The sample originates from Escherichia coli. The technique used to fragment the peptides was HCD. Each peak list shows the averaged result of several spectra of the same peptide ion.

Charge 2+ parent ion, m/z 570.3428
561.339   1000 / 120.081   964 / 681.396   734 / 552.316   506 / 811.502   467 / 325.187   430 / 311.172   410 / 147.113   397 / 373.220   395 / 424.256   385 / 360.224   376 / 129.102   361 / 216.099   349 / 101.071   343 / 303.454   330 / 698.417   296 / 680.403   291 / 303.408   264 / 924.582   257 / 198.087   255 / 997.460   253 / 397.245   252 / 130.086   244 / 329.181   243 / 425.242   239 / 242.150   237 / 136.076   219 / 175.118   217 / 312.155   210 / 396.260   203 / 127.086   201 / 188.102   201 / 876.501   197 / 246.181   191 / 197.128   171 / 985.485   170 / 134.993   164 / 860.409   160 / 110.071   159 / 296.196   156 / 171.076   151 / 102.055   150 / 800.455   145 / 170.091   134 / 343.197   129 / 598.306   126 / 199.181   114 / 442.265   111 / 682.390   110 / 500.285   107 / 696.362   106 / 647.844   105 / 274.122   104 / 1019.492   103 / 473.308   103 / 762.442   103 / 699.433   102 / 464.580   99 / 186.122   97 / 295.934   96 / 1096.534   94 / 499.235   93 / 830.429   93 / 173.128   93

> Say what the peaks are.
p-H2O^2: 561.339
y6-NH3: 681.396
b5-H2O: 552.316
y7: 811.502
PLN internal: 325.187
b3-H2O: 311.172
y1: 147.113
b4-H2O: 424.256
y3: 360.224
y1-H2O: 129.102
b2: 216.099
a1: 101.071
y6: 698.417
y8: 924.582
b2-H2O: 198.087
y1-NH3: 130.086
b3: 329.181
b4-NH3: 425.242
LQ internal: 242.150
b3-NH3: 312.155
a2: 188.102
b8-H2O: 876.501
y2: 246.181
y3-NH3: 343.197
b4: 442.265
y6-NH3 13C: 682.390
y4: 473.308
b7-H2O: 762.442
y6 13C: 699.433

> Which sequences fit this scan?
{"QSLLQPLNVK": "near certain"}

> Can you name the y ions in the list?
y1, y2, y3, y4, y6, y7 and y8.